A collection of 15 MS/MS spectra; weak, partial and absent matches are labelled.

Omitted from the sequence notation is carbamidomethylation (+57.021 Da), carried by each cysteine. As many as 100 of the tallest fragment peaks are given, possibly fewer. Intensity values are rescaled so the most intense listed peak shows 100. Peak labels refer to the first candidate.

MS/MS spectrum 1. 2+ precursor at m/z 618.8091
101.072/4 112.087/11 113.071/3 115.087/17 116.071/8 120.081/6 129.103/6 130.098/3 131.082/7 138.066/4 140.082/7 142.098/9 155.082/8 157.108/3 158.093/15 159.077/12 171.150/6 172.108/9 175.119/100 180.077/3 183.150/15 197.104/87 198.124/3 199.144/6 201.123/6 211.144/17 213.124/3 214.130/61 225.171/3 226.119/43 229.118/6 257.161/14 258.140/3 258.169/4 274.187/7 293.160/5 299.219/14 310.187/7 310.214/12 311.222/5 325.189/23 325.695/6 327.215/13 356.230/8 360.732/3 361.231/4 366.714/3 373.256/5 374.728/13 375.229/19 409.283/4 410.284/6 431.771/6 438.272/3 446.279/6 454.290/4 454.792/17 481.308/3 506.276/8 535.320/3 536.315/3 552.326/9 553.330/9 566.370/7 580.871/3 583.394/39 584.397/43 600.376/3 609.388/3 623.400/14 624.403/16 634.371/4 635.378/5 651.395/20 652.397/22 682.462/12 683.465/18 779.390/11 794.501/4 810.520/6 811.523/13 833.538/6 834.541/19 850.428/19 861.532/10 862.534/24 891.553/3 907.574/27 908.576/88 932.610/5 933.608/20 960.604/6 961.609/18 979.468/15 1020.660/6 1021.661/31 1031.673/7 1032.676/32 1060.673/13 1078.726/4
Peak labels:
175.119 y1 +R
506.276 y4 +SIM
310.187 y5^2 +I
779.390 y6 +C
850.428 y7 +A
979.468 y8 +E
159.077 b2 +SA
157.108 y1-H2O
158.093 y1-NH3
131.082 a2
112.087 imm. R-NH3
Peptide candidates:
1. SAVEACISIMR 90%

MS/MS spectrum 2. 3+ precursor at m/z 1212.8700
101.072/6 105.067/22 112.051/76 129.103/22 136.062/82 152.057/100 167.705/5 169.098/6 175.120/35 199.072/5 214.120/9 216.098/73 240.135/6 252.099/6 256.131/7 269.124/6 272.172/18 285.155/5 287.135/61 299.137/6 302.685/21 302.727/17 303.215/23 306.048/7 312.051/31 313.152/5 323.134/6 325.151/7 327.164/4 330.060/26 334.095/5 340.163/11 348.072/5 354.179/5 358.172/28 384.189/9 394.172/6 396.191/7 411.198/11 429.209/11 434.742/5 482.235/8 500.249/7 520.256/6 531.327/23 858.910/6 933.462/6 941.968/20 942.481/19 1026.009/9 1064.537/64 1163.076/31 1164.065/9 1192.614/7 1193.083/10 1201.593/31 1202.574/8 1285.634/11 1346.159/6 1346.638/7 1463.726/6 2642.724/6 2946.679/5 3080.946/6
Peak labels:
175.120 y1 +R
303.215 y2 +K
531.327 y4 +VE
1064.537 y9
941.968 y17^2
1026.009 y19^2 +PA
216.098 b2 +SQ
287.135 b3 +A
358.172 b4 +A
429.209 b5 +A
500.249 b6 +A
933.462 y17-NH3^2
1201.593 y23-H3PO4^2
1285.634 y25-H3PO4^2
199.072 b2-NH3
269.124 b3-H2O
340.163 b4-H2O
411.198 b5-H2O
482.235 b6-H2O
169.098 PA internal
214.120 AAA internal
240.135 APA internal
256.131 PAS internal
285.155 AAAA internal
327.164 APAS internal
354.179 APNA internal
101.072 imm. Q
Peptide candidates:
1. SQAAAASGASS(ph)PAPNAS(ph)PAPASSAYNKPYTGDVEKR 65%
2. SQAAAASGAS(ph)SPAPNAS(ph)PAPASSAYNKPYTGDVEKR 15%
3. SQAAAAS(ph)GASSPAPNAS(ph)PAPASSAYNKPYTGDVEKR 10%
The site of the modification is ambiguous.

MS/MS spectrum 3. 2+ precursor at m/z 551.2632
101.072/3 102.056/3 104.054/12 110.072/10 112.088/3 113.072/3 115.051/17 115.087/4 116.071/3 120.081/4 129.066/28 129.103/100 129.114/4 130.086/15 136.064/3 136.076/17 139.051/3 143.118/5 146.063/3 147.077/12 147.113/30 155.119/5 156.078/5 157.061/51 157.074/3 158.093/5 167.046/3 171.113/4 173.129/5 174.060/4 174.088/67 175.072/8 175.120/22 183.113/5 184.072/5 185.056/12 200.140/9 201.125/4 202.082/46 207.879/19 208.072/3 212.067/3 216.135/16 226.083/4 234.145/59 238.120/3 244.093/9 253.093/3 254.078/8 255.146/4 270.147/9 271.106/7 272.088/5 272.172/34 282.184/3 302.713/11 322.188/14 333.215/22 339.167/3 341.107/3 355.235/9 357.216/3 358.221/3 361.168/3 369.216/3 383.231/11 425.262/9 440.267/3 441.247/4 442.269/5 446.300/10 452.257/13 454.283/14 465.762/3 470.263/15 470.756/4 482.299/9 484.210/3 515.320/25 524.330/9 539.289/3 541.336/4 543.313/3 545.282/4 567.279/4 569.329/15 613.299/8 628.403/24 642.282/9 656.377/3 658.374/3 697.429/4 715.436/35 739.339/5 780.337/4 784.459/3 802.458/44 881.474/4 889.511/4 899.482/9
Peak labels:
147.113 y1 +K
234.145 y2 +S
333.215 y3 +V
446.300 y4 +L
613.299 y5 +S(ph)
202.082 b2 +NS
129.103 y1-H2O
130.086 y1-NH3
216.135 y2-H2O
515.320 y5-H3PO4
628.403 y6-H3PO4
715.436 y7-H3PO4
358.221 y7-H3PO4^2
802.458 y8-H3PO4
889.511 y9-H3PO4
184.072 b2-H2O
185.056 b2-NH3
271.106 b3-H2O
272.088 b3-NH3
174.088 a2
Peptide candidates:
1. NSSSLS(ph)LVSK 99%

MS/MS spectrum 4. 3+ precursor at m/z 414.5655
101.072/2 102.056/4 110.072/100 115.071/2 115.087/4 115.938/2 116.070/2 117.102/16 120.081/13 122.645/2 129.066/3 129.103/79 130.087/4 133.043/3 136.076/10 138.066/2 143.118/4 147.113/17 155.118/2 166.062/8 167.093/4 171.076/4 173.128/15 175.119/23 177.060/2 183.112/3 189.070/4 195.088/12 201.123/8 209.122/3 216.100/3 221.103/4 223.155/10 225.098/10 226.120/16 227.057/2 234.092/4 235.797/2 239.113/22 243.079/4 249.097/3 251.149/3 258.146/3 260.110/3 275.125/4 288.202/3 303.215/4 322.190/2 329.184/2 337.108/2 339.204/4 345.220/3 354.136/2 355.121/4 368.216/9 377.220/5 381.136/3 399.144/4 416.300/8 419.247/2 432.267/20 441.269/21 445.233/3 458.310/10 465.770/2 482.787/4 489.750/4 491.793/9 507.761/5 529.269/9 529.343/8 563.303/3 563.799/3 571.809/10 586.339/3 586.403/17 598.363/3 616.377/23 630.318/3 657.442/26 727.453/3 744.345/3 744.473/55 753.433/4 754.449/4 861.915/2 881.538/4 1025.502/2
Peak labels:
147.113 y1 +K
303.215 y2 +R
416.300 y3 +I
586.403 y5 +GL
657.442 y6 +A
744.473 y7 +S
881.538 y8 +H
441.269 y8^2
491.793 y9^2 +T
571.809 y10^2 +C
260.110 b2 +VC
129.103 y1-H2O
130.087 y1-NH3
727.453 y7-NH3
432.267 y8-H2O^2
482.787 y9-H2O^2
563.303 y10-NH3^2
216.100 SAG internal
329.184 SAGL internal
381.136 CTH-H2O internal
399.144 CTH internal
110.072 imm. H
133.043 imm. C(cam)
Peptide candidates:
1. VCTHSAGLIRK 99%

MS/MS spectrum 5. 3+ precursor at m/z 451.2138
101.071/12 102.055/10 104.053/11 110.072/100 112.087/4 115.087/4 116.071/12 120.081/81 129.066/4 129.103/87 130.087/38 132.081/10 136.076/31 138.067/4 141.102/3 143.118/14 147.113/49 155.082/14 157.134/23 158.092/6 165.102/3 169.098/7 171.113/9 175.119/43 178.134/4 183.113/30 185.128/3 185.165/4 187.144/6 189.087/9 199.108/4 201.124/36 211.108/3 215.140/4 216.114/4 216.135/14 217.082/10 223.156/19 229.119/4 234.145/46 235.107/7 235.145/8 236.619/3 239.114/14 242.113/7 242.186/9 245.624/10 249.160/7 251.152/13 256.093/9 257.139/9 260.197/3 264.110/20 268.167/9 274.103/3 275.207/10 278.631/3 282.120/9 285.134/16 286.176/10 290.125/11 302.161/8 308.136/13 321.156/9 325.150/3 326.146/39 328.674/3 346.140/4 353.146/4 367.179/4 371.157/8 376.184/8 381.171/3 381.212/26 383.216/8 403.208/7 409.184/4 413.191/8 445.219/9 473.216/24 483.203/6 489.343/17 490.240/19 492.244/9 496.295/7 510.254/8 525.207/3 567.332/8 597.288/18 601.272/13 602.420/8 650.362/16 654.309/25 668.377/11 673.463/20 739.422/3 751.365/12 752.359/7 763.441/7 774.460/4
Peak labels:
147.113 y1 +K
234.145 y2 +S
381.212 y3 +F
510.254 y4 +E
597.288 y5 +S
654.309 y6 +G
751.365 y7 +P
376.184 y7^2
189.087 b2 +ST
326.146 b3 +H
473.216 b4 +F
601.272 b5 +Q
129.103 y1-H2O
130.087 y1-NH3
216.135 y2-H2O
492.244 y4-H2O
367.179 y7-H2O^2
308.136 b3-H2O
445.219 a4
242.113 PGS internal
256.093 GSE-H2O internal
274.103 GSE internal
371.157 PGSE internal
413.191 HFQ internal
101.071 imm. Q
102.055 imm. E
110.072 imm. H
120.081 imm. F
Peptide candidates:
1. STHFQPGSEFSK 99%

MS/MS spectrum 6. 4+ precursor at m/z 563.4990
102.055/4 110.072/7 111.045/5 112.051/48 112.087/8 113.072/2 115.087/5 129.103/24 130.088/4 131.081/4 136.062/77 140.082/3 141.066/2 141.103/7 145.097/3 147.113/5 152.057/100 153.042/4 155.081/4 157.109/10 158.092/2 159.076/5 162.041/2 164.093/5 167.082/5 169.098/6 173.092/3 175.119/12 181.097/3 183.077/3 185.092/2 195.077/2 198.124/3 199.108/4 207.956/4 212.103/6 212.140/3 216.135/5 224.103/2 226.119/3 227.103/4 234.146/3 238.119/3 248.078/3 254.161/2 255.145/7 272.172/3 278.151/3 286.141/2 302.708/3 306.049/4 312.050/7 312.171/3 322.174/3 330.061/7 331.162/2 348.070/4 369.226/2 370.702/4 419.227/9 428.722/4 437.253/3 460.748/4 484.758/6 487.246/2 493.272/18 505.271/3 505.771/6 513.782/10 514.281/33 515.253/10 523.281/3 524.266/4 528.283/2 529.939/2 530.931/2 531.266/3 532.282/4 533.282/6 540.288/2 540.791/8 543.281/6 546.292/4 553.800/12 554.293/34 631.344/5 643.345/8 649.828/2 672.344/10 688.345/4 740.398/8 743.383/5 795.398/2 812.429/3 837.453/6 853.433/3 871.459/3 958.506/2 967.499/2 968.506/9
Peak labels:
175.119 y1 +R
546.292 y4 +PHH
643.345 y5 +P
322.174 y5^2
740.398 y6 +P
370.702 y6^2
837.453 y7 +P
419.227 y7^2
159.076 b2 +AS
331.162 b4 +AT
157.109 y1-H2O
158.092 y1-NH3
528.283 y4-H2O
460.748 y8-H3PO4^2
141.066 b2-H2O
212.103 b3-H2O
131.081 a2
102.055 imm. E
110.072 imm. H
112.087 imm. R-NH3
Peptide candidates:
1. ASATPESGNTESTT(ph)PPPPHHR 70%
2. ASATPESGNTES(ph)TTPPPPHHR 5%
The site of the modification is ambiguous.

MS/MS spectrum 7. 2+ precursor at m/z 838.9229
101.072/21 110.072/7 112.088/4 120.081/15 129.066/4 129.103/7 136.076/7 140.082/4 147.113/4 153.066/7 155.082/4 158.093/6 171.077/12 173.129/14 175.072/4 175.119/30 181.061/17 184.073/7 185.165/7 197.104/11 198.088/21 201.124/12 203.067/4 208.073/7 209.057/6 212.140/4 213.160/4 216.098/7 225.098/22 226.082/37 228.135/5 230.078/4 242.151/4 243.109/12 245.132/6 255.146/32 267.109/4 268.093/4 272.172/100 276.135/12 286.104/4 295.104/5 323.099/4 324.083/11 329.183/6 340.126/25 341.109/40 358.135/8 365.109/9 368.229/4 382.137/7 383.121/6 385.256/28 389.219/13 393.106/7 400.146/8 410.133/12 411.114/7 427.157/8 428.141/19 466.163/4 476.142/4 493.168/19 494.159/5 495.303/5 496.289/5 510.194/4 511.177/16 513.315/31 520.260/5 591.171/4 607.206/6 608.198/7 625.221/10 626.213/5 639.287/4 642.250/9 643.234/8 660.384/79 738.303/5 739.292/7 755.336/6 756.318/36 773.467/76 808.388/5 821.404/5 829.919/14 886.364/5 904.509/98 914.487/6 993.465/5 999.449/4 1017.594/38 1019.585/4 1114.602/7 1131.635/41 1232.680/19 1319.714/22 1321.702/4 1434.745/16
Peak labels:
175.119 y1 +R
272.172 y2 +P
385.256 y3 +I
513.315 y4 +Q
660.384 y5 +F
773.467 y6 +L
904.509 y7 +M
1017.594 y8 +L
1131.635 y9 +N
1232.680 y10 +T
1319.714 y11 +S
1434.745 y12 +D
243.109 b2 +QN
358.135 b3 +D
158.093 y1-NH3
255.146 y2-NH3
368.229 y3-NH3
495.303 y4-H2O
496.289 y4-NH3
1114.602 y9-NH3
225.098 b2-H2O
226.082 b2-NH3
340.126 b3-H2O
341.109 b3-NH3
427.157 b4-H2O
428.141 b4-NH3
642.250 b6-H2O
643.234 b6-NH3
755.336 b7-H2O
756.318 b7-NH3
999.449 b9-H2O
101.072 a1
829.919 parent-H2O^2
175.072 DS-CO internal
198.088 TN-H2O internal
203.067 DS internal
216.098 TN internal
228.135 NL internal
230.078 ND internal
242.151 QI internal
245.132 LM internal
276.135 FQ internal
329.183 TNL internal
389.219 LFQ internal
520.260 MLFQ internal
112.088 imm. R-NH3
120.081 imm. F
Peptide candidates:
1. QNDSTNLMLFQIPR 99%

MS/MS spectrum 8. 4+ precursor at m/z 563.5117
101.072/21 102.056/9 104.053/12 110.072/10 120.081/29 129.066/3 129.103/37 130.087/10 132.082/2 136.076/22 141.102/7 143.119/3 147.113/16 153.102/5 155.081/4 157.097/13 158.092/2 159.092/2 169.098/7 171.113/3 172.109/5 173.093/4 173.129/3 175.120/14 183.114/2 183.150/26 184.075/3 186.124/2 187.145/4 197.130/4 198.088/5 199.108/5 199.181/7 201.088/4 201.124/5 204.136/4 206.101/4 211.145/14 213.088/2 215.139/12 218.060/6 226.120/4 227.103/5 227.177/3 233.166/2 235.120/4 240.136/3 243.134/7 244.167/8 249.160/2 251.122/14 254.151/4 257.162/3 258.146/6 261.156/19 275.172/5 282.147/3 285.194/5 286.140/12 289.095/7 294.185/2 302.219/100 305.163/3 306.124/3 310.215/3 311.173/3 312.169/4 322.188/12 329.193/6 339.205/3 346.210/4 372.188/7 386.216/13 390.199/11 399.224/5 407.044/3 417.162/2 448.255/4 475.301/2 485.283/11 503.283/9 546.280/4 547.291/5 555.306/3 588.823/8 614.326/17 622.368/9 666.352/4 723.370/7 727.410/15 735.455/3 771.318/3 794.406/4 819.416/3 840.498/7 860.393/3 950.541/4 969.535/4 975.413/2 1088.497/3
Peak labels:
147.113 y1 +K
204.136 y2 +G
261.156 y3 +G
390.199 y4 +E
503.283 y5 +L
666.352 y6 +Y
723.370 y7 +G
794.406 y8 +A
129.103 y1-H2O
130.087 y1-NH3
186.124 y2-H2O
372.188 y4-H2O
101.072 imm. Q
102.056 imm. E
104.053 imm. M
120.081 imm. F
136.076 imm. Y
Peptide candidates:
1. SAYPGQITSNMFCAGYLEGGK 90%

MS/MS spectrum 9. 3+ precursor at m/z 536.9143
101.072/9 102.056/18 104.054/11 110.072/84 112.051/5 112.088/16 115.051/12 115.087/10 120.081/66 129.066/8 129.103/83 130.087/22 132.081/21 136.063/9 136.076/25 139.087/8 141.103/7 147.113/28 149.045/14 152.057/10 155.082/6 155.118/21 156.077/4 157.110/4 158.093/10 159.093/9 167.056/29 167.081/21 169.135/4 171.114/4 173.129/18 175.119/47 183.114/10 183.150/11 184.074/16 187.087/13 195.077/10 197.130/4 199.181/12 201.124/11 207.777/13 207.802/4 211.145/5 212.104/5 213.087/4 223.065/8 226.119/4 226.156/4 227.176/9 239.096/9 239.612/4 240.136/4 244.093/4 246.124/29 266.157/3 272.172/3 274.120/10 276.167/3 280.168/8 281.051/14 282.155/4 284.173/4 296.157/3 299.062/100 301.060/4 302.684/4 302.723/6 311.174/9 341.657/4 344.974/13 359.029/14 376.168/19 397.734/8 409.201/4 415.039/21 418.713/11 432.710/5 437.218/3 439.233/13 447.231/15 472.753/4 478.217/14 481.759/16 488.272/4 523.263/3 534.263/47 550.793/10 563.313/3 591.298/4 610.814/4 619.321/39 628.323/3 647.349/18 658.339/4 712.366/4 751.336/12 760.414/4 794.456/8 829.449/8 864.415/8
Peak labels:
175.119 y1 +R
276.167 y2 +T
447.231 y4 +GN
534.263 y5 +S
647.349 y6 +L
274.120 b2 +SW
341.657 b5^2 +HRD
157.110 y1-H2O
158.093 y1-NH3
829.449 y8-H3PO4
550.793 y10-H3PO4^2
619.321 y11-H3PO4^2
712.366 y12-H3PO4^2
376.168 b6-H3PO4^2
864.415 b7-H3PO4
432.710 b7-H3PO4^2
246.124 a2
110.072 imm. H
112.088 imm. R-NH3
159.093 imm. W
Peptide candidates:
1. SWHRDS(ph)ILSGNTR 99%

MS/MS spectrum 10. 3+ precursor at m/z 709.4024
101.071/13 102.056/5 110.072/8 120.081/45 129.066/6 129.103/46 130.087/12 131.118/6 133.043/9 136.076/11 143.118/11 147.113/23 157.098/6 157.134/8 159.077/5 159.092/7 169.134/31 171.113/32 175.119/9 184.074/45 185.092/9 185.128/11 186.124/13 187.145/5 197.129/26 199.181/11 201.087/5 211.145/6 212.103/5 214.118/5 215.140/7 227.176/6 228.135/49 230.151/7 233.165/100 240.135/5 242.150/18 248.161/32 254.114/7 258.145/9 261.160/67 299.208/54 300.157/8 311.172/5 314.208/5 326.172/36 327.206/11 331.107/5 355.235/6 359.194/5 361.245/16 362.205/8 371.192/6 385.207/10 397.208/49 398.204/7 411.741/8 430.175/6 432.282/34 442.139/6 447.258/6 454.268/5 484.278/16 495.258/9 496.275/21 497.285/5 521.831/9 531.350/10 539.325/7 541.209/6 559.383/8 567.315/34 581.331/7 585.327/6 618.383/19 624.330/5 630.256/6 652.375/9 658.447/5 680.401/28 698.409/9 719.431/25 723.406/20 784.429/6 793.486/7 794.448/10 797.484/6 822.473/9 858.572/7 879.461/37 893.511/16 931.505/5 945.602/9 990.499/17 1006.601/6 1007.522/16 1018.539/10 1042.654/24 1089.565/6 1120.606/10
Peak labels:
147.113 y1 +K
248.161 y2 +T
361.245 y3 +L
432.282 y4 +A
531.350 y5 +V
618.383 y6 +S
719.431 y7 +T
879.461 y8 +C
1007.522 y9 +Q
1120.606 y10 +L
171.113 b2 +LG
228.135 b3 +G
327.206 b4 +V
723.406 b8
822.473 b9 +V
893.511 b10 +A
1006.601 b11 +L
129.103 y1-H2O
130.087 y1-NH3
230.151 y2-H2O
990.499 y9-NH3
495.258 y9-H2O^2
143.118 a2
299.208 a4
214.118 GGV internal
240.135 SVA-H2O internal
242.150 AVA internal
258.145 SVA internal
300.157 VEA internal
311.172 GGVP internal
326.172 PVE internal
355.235 LLQ internal
359.194 TSVA internal
371.192 EAVA internal
397.208 PVEA internal
496.275 PVEAV internal
567.315 PVEAVA internal
101.071 imm. Q
102.056 imm. E
133.043 imm. C(cam)
Peptide candidates:
1. LGGVPVEAVALLQCTSVALTK 99%

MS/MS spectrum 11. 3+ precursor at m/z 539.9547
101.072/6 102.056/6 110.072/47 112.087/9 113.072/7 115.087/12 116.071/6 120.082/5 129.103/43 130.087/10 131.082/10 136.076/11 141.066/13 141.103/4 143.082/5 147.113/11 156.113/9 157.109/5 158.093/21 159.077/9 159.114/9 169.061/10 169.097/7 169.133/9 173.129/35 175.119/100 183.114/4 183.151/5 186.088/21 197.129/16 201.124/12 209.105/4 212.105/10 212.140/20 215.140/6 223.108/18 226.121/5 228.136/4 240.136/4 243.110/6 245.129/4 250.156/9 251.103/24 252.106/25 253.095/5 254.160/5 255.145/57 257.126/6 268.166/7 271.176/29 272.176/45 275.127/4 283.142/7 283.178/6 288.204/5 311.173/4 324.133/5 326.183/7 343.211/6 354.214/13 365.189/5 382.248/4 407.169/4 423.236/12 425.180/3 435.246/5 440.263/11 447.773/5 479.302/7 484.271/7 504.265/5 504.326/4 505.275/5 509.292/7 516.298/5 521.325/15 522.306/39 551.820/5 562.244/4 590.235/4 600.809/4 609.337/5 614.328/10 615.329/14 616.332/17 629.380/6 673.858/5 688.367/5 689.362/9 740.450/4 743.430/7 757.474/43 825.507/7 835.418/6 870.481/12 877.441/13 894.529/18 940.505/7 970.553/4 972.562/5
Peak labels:
147.113 y1 +K
504.326 y4 +PFI
757.474 y6 +PR
894.529 y7 +H
447.773 y7^2
516.298 y8^2 +H
551.820 y9^2 +A
609.337 y10^2 +D
673.858 y11^2 +E
159.077 b2 +AS
129.103 y1-H2O
130.087 y1-NH3
740.450 y6-NH3
600.809 y10-NH3^2
141.066 b2-H2O
131.082 a2
102.056 imm. E
110.072 imm. H
112.087 imm. R-NH3
120.082 imm. F
Peptide candidates:
1. ASLEDAHHPRPFIK 99%

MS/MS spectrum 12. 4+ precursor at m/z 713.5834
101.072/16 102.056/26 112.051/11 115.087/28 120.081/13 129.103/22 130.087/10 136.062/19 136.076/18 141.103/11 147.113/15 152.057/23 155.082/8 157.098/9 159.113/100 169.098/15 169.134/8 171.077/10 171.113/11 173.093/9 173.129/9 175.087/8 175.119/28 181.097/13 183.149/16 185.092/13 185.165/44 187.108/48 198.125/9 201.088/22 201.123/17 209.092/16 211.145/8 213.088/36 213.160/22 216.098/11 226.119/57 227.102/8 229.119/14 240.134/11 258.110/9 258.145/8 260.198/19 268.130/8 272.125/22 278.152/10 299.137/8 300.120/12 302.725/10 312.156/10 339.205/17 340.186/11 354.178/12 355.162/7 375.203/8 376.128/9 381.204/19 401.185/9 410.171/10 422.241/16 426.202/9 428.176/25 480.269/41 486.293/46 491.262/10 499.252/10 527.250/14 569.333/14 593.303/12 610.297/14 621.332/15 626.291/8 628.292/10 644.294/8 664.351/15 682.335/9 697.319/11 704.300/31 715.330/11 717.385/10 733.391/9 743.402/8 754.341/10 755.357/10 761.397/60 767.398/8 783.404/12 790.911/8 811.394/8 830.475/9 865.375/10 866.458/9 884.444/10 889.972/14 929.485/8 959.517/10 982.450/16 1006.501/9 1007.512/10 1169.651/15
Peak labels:
147.113 y1 +K
260.198 y2 +L
486.293 y4 +PE
754.341 y6 +ST(ph)
982.450 y8 +VE
187.108 b2 +SV
258.145 b3 +A
644.294 b7
715.330 b8 +A
129.103 y1-H2O
130.087 y1-NH3
569.333 y5-H3PO4
865.375 y7-H2O
169.098 b2-H2O
240.134 b3-H2O
355.162 b4-H2O
426.202 b5-H2O
697.319 b8-H2O
159.113 a2
258.110 ADA internal
272.125 AAE internal
300.120 PDS internal
340.186 PEL internal
428.176 PDSQ internal
527.250 PDSQV internal
101.072 imm. Q
102.056 imm. E
Peptide candidates:
1. SVADAAEAVETVAEPDSQVVEST(ph)PELK 80%
2. SVADAAEAVETVAEPDSQVVES(ph)TPELK 10%
The site of the modification is ambiguous.

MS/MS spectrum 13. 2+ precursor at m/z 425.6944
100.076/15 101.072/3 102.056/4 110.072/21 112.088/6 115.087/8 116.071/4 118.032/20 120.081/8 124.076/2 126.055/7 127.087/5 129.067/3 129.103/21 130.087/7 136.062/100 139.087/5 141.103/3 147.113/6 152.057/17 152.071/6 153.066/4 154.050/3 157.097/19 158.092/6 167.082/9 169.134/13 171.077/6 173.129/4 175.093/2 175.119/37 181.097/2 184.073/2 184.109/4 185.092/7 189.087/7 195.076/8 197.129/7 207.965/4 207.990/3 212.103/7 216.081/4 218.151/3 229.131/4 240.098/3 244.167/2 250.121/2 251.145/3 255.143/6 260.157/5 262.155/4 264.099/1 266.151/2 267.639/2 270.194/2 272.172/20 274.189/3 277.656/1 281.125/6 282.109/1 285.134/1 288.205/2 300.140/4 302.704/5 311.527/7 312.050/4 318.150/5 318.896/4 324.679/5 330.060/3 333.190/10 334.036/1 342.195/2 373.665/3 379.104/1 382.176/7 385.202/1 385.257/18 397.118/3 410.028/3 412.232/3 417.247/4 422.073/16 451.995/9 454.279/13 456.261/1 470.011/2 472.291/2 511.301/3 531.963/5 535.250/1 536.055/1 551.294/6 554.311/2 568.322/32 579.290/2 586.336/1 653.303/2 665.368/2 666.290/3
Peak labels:
175.119 y1 +R
288.205 y2 +L
385.257 y3 +P
666.290 y5 +NS(ph)
382.176 y6^2 +P
185.092 b2 +SP
158.092 y1-NH3
270.194 y2-H2O
454.279 y4-H3PO4
568.322 y5-H3PO4
665.368 y6-H3PO4
333.190 y6-H3PO4^2
373.665 y6-NH3^2
167.082 b2-H2O
281.125 b3-H2O
282.109 b3-NH3
157.097 a2
379.104 PNS(ph) internal
112.088 imm. R-NH3
Peptide candidates:
1. SPNS(ph)PLR 60%
2. S(ph)PNSPLR 40%
The site of the modification is ambiguous.

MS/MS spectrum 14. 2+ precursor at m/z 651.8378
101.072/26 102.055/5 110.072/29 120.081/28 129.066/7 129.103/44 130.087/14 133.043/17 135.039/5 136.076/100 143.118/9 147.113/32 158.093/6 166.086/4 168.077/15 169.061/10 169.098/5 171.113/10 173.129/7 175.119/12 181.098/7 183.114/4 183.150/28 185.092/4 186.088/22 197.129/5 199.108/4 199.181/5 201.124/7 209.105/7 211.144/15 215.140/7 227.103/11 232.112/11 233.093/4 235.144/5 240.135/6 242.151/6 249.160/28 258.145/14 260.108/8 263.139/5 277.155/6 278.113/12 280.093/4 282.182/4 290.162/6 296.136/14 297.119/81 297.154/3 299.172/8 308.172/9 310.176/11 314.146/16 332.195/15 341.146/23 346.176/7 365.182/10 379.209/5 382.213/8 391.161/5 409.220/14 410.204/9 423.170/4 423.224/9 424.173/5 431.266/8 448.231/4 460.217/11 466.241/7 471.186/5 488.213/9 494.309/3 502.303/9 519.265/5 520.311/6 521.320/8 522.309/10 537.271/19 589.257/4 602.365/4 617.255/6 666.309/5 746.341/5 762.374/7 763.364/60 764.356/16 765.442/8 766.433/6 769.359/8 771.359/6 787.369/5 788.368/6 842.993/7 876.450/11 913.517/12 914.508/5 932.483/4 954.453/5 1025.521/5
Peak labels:
147.113 y1 +K
423.224 y3 +FE
537.271 y4 +N
666.309 y5 +E
763.364 y6 +P
876.450 y7 +L
186.088 b2 +QG
314.146 b3 +Q
129.103 y1-H2O
130.087 y1-NH3
258.145 y2-H2O
746.341 y6-NH3
168.077 b2-H2O
169.061 b2-NH3
296.136 b3-H2O
297.119 b3-NH3
409.220 b4-H2O
410.204 b4-NH3
522.309 b5-H2O
101.072 a1
158.093 a2
299.172 GQL internal
341.146 PEN internal
391.161 ENF internal
488.213 PENF internal
617.255 PENFE internal
102.055 imm. E
120.081 imm. F
Peptide candidates:
1. QGQLLPENFEK 99%

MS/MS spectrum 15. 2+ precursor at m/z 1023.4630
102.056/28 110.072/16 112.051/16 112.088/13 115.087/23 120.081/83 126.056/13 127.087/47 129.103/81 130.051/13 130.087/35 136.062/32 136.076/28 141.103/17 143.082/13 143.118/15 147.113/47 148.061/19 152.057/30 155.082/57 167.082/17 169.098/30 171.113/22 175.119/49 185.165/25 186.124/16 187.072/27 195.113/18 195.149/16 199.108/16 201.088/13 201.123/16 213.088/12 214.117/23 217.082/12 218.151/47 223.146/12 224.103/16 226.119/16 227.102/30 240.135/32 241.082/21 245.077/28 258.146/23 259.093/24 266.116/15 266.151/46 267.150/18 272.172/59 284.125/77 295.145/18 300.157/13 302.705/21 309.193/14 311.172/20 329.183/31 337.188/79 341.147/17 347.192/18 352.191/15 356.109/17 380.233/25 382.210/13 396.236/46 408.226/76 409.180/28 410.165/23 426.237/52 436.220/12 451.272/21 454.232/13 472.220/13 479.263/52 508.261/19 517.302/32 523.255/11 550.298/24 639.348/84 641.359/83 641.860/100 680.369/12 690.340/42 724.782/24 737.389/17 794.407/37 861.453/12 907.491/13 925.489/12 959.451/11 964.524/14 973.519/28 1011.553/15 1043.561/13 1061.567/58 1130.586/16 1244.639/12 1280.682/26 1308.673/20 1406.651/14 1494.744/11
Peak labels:
147.113 y1 +K
218.151 y2 +A
347.192 y3 +E
517.302 y5 +GL
680.369 y6 +Y
737.389 y7 +G
794.407 y8 +G
907.491 y9 +L
1061.567 y11 +PG
155.082 b2 +GP
284.125 b3 +E
341.147 b4 +G
454.232 b5 +L
129.103 y1-H2O
130.087 y1-NH3
201.123 y2-NH3
329.183 y3-H2O
1043.561 y11-H2O
1130.586 y12-H3PO4
1244.639 y13-H3PO4
266.116 b3-H2O
436.220 b5-H2O
523.255 b6-H2O
127.087 a2
426.237 a5
240.135 GLS-H2O internal
258.146 GLS internal
300.157 EGL internal
382.210 PGLGG internal
102.056 imm. E
136.076 imm. Y
Peptide candidates:
1. GPEGLSYNS(ph)PGLGGYGLEAK 95%

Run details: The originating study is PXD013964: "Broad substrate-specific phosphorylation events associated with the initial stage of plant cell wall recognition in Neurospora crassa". Organism: Neurospora crassa. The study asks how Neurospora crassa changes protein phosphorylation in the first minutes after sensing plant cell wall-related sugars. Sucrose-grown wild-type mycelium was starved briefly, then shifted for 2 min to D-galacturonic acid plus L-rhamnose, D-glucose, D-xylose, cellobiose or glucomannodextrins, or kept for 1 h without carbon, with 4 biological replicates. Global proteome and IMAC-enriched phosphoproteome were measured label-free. Protease: trypsin. Recorded on Q Exactive.